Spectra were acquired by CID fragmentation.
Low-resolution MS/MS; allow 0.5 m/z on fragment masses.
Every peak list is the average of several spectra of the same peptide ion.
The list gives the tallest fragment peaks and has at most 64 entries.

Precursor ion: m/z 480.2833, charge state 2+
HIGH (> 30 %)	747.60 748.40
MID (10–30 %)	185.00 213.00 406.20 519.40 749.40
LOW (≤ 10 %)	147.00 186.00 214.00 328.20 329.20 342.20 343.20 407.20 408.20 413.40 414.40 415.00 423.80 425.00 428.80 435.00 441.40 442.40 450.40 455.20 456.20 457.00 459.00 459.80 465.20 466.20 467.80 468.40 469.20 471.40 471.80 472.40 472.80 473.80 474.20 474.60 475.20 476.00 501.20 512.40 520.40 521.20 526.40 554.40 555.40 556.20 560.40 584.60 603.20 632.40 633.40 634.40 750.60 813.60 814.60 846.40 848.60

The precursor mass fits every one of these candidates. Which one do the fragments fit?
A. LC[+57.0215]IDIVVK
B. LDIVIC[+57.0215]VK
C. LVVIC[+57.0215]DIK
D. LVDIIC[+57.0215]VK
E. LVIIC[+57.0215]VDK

Select D (LVDIIC[+57.0215]VK).

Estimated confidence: 99%
Annotation: y3+ (406.20); y4+ (519.40); y5+ (632.40); y6+ (747.60); b2+ (213.00); b3+ (328.20); b4+ (441.40); b5+ (554.40); b7+ (813.60); a2+ (185.00); a4+ (413.40); precursor-H2O++ (471.40); y3+ isotope (407.20); b4+ isotope (442.40); y4+ isotope (520.40); b5+ isotope (555.40); y5+ isotope (633.40); y6+ isotope (748.40); b7+ isotope (814.60)